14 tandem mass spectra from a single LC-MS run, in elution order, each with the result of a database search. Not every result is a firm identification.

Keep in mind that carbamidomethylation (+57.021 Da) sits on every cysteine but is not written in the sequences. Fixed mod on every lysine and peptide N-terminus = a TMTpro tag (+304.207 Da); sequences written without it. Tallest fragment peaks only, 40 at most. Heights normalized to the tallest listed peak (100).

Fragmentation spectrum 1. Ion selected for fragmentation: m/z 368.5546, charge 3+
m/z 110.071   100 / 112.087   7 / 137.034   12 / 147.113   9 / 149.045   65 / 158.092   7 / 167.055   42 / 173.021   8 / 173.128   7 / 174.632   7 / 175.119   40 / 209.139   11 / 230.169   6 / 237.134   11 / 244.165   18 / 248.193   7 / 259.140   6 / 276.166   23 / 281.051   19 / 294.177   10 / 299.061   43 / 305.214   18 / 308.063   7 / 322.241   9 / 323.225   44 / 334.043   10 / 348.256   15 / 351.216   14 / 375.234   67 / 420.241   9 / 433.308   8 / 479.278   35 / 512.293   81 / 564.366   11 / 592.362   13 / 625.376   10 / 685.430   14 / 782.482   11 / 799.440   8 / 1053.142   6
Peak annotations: 110.071 (immonium H), 112.087 (immonium R-NH3), 158.092 (y1-NH3), 175.119 (y1), 209.139 (internal-HV-CO), 237.134 (internal-HV), 259.140 (y2-NH3), 276.166 (y2), 305.214 (intact tag), 375.234 (y3), 479.278 (b2), 512.293 (y4), 564.366 (a3), 592.362 (b3), 625.376 (y5)
Proposed sequence: SSIHVTR, 99%
Elemental formula: C41[13C]7H83N13[15N]2O14; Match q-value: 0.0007; Residues the ladder does not order: S1-S2

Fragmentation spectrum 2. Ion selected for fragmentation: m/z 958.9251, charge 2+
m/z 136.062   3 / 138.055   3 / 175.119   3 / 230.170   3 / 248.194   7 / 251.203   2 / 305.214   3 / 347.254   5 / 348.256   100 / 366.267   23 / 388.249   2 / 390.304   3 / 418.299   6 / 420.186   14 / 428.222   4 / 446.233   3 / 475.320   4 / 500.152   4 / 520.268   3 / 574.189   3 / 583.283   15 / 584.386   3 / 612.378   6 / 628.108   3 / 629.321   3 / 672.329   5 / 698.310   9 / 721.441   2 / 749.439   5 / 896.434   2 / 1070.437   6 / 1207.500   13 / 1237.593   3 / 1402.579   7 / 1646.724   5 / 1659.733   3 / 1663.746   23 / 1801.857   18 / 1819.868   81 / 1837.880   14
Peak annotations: 175.119 (y1), 305.214 (intact tag), 390.304 (a1), 418.299 (b1), 475.320 (b2), 583.283 (y5), 584.386 (a3), 612.378 (b3), 698.310 (y6), 721.441 (a4), 749.439 (b4), 1070.437 (y10-H3PO4), 1207.500 (y11-H3PO4)
Proposed sequence: IGHHS[+79.9663]TSDDSSAYR, 40%; or IGHHSTS[+79.9663]DDSSAYR, 35%; or IGHHST[+79.9663]SDDSSAYR, 20%

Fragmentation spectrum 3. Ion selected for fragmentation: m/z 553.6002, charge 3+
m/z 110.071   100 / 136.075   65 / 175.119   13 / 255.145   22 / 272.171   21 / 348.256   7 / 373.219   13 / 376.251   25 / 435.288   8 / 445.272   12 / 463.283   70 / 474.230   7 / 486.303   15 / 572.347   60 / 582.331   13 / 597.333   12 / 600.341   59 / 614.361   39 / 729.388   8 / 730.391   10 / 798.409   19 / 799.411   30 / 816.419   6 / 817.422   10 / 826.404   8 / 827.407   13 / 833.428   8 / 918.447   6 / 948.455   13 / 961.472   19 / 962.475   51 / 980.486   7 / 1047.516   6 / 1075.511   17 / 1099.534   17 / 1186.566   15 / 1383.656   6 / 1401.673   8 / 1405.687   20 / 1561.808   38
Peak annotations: 110.071 (immonium H), 136.075 (immonium Y), 175.119 (y1), 255.145 (y2-NH3), 272.171 (y2), 348.256 (a1), 373.219 (y3), 376.251 (b1), 435.288 (a2), 445.272 (b2-H2O), 463.283 (b2), 474.230 (b6-H3PO4²⁺), 486.303 (y4), 572.347 (a3), 582.331 (b3-H2O), 597.333 (y5-NH3), 600.341 (b3), 614.361 (y5), 729.388 (y6), 798.409 (y7-H3PO4), 961.472 (y8-H3PO4), 1075.511 (b7-H3PO4)
Proposed sequence: ASHYS[+79.9663]DQLTPR, 99%
Elemental formula: C62[13C]7H109N18[15N]2O25P; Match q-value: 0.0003; Residues the ladder does not order: Y4-S5

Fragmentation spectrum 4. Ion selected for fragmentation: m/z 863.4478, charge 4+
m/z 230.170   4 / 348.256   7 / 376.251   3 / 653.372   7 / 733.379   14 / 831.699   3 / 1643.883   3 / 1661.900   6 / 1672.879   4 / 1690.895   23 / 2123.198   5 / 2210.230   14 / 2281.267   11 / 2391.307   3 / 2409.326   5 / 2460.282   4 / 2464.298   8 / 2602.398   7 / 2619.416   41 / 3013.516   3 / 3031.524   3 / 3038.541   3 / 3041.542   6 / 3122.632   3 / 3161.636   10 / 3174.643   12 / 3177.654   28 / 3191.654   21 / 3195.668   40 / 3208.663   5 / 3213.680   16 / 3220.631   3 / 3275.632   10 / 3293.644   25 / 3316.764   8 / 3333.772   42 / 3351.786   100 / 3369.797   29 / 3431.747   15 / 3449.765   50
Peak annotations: 348.256 (a1), 376.251 (b1), 653.372 (y6), 733.379 (b6-H3PO4), 1672.879 (y16-H2O), 1690.895 (y16), 2123.198 (y17), 2210.230 (y18), 2281.267 (y19), 2391.307 (y20-H2O), 2409.326 (y20), 2602.398 (y22-H2O)
Proposed sequence: ASGGSS[+79.9663]PNQASKPTASLSSHTRPPVQGR, 55%; or AS[+79.9663]GGSSPNQASKPTASLSSHTRPPVQGR, 15%; or ASGGS[+79.9663]SPNQASKPTASLSSHTRPPVQGR, 15%

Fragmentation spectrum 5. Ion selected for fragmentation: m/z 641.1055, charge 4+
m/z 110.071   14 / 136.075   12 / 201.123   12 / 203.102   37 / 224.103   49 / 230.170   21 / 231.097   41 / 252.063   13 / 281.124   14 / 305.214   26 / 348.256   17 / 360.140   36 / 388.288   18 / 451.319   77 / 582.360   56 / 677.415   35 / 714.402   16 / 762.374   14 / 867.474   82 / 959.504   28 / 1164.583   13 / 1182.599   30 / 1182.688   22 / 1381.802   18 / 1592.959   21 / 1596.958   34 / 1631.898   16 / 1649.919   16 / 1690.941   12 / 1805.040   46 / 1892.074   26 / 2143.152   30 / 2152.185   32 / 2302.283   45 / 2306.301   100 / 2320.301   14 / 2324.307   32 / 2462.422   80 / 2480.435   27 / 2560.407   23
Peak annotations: 110.071 (immonium H), 305.214 (intact tag), 348.256 (a1), 451.319 (y1), 677.415 (y3), 867.474 (b5-H3PO4), 1596.958 (y9)
Proposed sequence: AERHS[+79.9663]PVFSGKPEK, 60%

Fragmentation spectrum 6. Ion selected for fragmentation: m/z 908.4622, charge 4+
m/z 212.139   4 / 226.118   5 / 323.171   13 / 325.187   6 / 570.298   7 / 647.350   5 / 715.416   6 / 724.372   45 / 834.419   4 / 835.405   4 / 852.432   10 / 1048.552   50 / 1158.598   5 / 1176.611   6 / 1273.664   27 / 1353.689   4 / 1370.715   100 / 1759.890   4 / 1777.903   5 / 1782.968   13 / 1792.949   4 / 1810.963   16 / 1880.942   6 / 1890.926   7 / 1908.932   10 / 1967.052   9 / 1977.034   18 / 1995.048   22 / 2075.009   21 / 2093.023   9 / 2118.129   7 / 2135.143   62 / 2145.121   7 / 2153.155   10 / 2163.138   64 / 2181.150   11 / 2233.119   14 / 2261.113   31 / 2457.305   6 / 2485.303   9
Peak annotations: 226.118 (internal-PQ), 323.171 (internal-PPQ), 325.187 (internal-QPV), 570.298 (y6), 647.350 (internal-PPQPVQ), 715.416 (b4-H3PO4), 724.372 (y8), 834.419 (y9-H2O), 835.405 (y9-NH3), 852.432 (y9), 1048.552 (y11), 1158.598 (y12-H2O), 1176.611 (y12), 1273.664 (y13), 1353.689 (y14-NH3), 1370.715 (y14), 1759.890 (b14-H2O), 1777.903 (b14), 1810.963 (b15-H3PO4), 1880.942 (a15), 1890.926 (b15-H2O), 1908.932 (b15), 1995.048 (b17-H3PO4), 2075.009 (b17-H2O), 2093.023 (b17), 2163.138 (b19-H3PO4), 2233.119 (a19), 2261.113 (b19), 2485.303 (b22-H3PO4)
Proposed sequence: RANS[+79.9663]VQASRPAPASMPSPAPPQPVQPGPPGGSR, 50%; or RANSVQAS[+79.9663]RPAPASMPSPAPPQPVQPGPPGGSR, 25%; or RANSVQASRPAPAS[+79.9663]MPSPAPPQPVQPGPPGGSR, 5%

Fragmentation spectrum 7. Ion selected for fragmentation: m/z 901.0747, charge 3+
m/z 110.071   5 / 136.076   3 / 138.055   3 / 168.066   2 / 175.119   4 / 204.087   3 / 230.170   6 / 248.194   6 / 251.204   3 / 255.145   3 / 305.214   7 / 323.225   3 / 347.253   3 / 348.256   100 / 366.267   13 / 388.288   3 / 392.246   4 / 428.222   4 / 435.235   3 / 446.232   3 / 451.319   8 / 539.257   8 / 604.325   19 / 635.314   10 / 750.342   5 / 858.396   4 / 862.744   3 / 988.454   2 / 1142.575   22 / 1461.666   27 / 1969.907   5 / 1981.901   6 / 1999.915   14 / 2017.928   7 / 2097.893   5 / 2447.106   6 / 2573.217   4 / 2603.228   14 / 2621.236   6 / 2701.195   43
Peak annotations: 136.076 (immonium Y), 175.119 (y1), 255.145 (y2-NH3), 305.214 (intact tag), 392.246 (b1), 435.235 (y3), 604.325 (b3), 635.314 (y5), 750.342 (y6), 1142.575 (b8-H3PO4), 1461.666 (y13), 1999.915 (y18-H3PO4), 2097.893 (y18), 2701.195 (precursor)
Proposed sequence: SPDPERSS[+79.9663]PPMLSADDAEYPR, 80%; or SPDPERS[+79.9663]SPPMLSADDAEYPR, 10%

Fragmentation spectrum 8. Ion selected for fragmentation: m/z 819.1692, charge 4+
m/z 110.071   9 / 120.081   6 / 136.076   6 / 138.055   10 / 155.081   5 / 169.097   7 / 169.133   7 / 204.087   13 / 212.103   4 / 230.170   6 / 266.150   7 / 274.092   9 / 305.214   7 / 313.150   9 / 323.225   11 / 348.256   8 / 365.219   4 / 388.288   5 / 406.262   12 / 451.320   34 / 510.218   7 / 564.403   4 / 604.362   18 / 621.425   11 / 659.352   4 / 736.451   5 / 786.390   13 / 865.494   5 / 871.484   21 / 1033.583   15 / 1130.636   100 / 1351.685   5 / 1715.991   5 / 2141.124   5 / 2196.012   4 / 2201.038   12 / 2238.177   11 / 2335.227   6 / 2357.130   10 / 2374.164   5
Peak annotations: 155.081 (internal-PG), 169.097 (internal-PA), 212.103 (internal-PN), 266.150 (internal-PAP), 305.214 (intact tag), 313.150 (internal-PNT), 365.219 (internal-PAPV), 406.262 (b1), 451.320 (y1), 510.218 (internal-PPAED), 564.403 (y2), 604.362 (b3), 621.425 (y3), 736.451 (y4), 865.494 (y5), 871.484 (b6-H3PO4), 1033.583 (y7), 1130.636 (y8)
Proposed sequence: TPTPST[+79.9663]PGDTQPNTPAPVPPAEDGIK, 40%; or TPTPS[+79.9663]TPGDTQPNTPAPVPPAEDGIK, 35%; or TPTPSTPGDTQPNT[+79.9663]PAPVPPAEDGIK, 10%

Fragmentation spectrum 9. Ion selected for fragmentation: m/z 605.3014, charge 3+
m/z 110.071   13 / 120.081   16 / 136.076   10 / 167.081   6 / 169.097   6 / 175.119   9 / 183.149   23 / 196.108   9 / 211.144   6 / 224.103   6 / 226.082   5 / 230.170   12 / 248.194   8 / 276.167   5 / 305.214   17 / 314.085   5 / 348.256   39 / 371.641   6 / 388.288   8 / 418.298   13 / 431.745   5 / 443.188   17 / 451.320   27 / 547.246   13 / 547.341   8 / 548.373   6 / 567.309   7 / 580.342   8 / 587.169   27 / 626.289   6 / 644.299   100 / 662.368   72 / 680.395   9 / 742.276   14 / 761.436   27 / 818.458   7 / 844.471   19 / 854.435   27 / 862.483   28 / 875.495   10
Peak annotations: 175.119 (y1), 183.149 (internal-PI-CO), 211.144 (internal-PI), 276.167 (y2), 305.214 (intact tag), 371.641 (y6²⁺), 418.298 (b1), 547.246 (y5-H3PO4), 547.341 (b2), 644.299 (y6-H3PO4), 662.368 (b3), 742.276 (y6), 761.436 (b4), 844.471 (b5-H2O), 854.435 (y8-H3PO4), 862.483 (b5)
Proposed sequence: IEDVTPIPSDS[+79.9663]TR, 75%; or IEDVTPIPS[+79.9663]DSTR, 20%

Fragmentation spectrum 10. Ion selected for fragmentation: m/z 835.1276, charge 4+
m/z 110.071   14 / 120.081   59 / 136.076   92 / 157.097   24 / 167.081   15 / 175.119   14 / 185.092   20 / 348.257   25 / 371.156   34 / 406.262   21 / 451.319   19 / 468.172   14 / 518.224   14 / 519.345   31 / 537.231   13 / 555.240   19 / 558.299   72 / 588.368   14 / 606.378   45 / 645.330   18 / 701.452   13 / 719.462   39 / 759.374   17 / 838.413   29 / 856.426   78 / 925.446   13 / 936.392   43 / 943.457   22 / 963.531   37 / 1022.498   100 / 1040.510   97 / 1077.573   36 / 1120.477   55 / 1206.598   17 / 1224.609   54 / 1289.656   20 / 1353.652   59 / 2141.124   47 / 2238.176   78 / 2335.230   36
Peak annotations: 120.081 (immonium F), 136.076 (immonium Y), 157.097 (internal-PS-CO), 167.081 (internal-PS-H2O), 175.119 (y1), 185.092 (internal-PS), 371.156 (internal-PTGD), 406.262 (b1), 518.224 (internal-PTGDF), 519.345 (b2), 555.240 (internal-PSPTGD), 558.299 (y6), 588.368 (b3-H2O), 606.378 (b3), 645.330 (y7), 701.452 (b4-H2O), 719.462 (b4), 759.374 (y8), 838.413 (y9-H2O), 856.426 (y9), 925.446 (y10-H3PO4), 963.531 (b6), 1022.498 (y11-H3PO4), 1077.573 (b7), 1120.477 (y11), 1206.598 (b8-H2O), 1224.609 (b8), 1289.656 (b9-CH4SO), 1353.652 (b9)
Proposed sequence: TISIDENM[+15.9949]EPSPTGDFYPS[+79.9663]PNSPAAGSR, 75%; or TISIDENM[+15.9949]EPS[+79.9663]PTGDFYPSPNSPAAGSR, 20%

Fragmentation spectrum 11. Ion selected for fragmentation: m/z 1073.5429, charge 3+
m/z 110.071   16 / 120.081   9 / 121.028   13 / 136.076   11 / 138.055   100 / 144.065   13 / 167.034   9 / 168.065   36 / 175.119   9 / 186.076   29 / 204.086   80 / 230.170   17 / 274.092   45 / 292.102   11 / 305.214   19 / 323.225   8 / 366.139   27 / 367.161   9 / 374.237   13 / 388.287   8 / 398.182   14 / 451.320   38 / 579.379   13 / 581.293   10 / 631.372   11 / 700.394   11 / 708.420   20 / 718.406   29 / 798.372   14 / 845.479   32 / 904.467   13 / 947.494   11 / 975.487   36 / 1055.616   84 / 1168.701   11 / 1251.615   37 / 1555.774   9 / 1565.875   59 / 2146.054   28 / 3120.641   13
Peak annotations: 110.071 (immonium H), 305.214 (intact tag), 367.161 (internal-PPGD), 398.182 (internal-PWN), 451.320 (y1), 579.379 (y2), 581.293 (internal-PPGDTL), 631.372 (b4-H3PO4), 708.420 (y3), 718.406 (b5-H3PO4), 798.372 (b5-H2O), 845.479 (y4), 975.487 (b7-H3PO4), 1055.616 (y6), 1168.701 (y7), 1555.774 (b13-H3PO4), 1565.875 (y10)
Proposed sequence: S[+79.9663]GSLSPCPPGDTLPWNLPLHEQK, 70%; or SGS[+79.9663]LSPCPPGDTLPWNLPLHEQK, 10%; or SGSLS[+79.9663]PCPPGDTLPWNLPLHEQK, 5%

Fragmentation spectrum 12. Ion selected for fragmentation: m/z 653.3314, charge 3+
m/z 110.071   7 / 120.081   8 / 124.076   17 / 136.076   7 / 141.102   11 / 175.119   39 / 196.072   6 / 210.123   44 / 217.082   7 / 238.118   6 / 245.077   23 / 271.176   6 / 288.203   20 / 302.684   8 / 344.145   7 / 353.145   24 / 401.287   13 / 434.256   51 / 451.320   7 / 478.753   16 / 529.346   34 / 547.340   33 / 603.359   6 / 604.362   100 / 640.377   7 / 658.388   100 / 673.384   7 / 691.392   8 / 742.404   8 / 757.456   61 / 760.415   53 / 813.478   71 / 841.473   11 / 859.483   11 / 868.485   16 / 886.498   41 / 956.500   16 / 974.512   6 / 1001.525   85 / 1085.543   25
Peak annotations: 175.119 (y1), 217.082 (internal-DE-CO), 245.077 (internal-DE), 271.176 (y2-NH3), 288.203 (y2), 344.145 (internal-VDE), 401.287 (y3), 434.256 (b1), 529.346 (y4), 547.340 (b2), 604.362 (b3), 640.377 (y5-H2O), 658.388 (y5), 673.384 (b4-H2O), 691.392 (b4), 757.456 (y6), 760.415 (b5-H3PO4), 859.483 (b6-H3PO4), 868.485 (y7-H2O), 886.498 (y7), 974.512 (b7-H3PO4), 1001.525 (y8)
Proposed sequence: ELGSS[+79.9663]VDEVEQLIR, 90%; or ELGS[+79.9663]SVDEVEQLIR, 10%
Elemental formula: C74[13C]7H138N19[15N]2O32P; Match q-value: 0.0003; Residues the ladder does not order: S5-V6

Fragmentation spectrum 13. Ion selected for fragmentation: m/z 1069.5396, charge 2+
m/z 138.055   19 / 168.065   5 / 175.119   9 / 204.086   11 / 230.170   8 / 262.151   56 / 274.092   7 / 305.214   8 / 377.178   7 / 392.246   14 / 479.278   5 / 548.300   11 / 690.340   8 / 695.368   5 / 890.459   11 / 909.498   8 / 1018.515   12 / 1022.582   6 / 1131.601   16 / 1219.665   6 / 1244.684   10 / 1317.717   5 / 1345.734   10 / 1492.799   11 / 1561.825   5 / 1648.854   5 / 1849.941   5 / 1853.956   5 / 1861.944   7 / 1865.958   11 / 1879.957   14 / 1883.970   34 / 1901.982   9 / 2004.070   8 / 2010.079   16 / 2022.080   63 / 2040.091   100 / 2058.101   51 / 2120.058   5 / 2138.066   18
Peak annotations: 175.119 (y1), 262.151 (y2), 305.214 (intact tag), 377.178 (y3), 392.246 (b1), 479.278 (b2), 548.300 (b3-H3PO4), 690.340 (y6), 695.368 (b4-H3PO4), 890.459 (y8), 909.498 (b6-H3PO4), 1018.515 (y9), 1022.582 (b7-H3PO4), 1131.601 (y10), 1244.684 (y11), 1345.734 (y12), 1492.799 (y13), 1561.825 (y14-H3PO4), 1648.854 (y15-H3PO4), 2138.066 (precursor)
Proposed sequence: SSS[+79.9663]FTLLQSLAIEDSR, 98%
Elemental formula: C83[13C]7H150N21[15N]2O34P; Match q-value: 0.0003; Residues the ladder does not order: S9-L10, A11-E13

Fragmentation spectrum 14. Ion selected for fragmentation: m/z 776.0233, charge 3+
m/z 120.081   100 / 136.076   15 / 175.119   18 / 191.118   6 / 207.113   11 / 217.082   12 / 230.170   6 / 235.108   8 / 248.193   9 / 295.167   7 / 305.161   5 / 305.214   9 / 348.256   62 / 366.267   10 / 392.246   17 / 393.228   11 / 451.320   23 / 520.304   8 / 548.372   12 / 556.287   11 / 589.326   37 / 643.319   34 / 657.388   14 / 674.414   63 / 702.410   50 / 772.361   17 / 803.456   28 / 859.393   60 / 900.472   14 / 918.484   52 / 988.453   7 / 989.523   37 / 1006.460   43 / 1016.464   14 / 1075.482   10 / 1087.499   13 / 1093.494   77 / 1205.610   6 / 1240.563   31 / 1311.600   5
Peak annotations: 120.081 (immonium F), 175.119 (y1), 207.113 (internal-FS-CO), 217.082 (internal-SE), 235.108 (internal-FS), 305.161 (y2-NH3), 305.214 (intact tag), 392.246 (b1), 520.304 (b2), 556.287 (y4), 589.326 (b3-H3PO4), 643.319 (y5), 702.410 (b4-H3PO4), 772.361 (y6), 803.456 (b5-H3PO4), 859.393 (y7), 988.453 (y8-H2O), 1006.460 (y8), 1075.482 (y9-H2O), 1093.494 (y9), 1240.563 (y10), 1311.600 (y11)
Proposed sequence: SQS[+79.9663]LTNAFSFSESSFFR, 90%
Elemental formula: C95[13C]7H150N23[15N]2O35P; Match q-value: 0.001; Residues the ladder does not order: S3-N6, S14-F16

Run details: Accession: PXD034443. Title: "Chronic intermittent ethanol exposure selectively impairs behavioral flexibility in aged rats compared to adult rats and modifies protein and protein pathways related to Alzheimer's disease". Species sampled: Rattus norvegicus. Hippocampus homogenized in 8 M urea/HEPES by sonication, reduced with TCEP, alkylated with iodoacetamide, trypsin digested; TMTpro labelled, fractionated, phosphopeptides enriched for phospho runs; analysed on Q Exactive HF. Conditions of this sample: material: hippocampus; time: aged (70 weeks old at start); extract: phosphopeptide enrichment; tmt mix: ethanol gavage and water gavage rats; fraction: 5. Proteins were cut into peptides with trypsin. Acquisition was done on Q Exactive HF.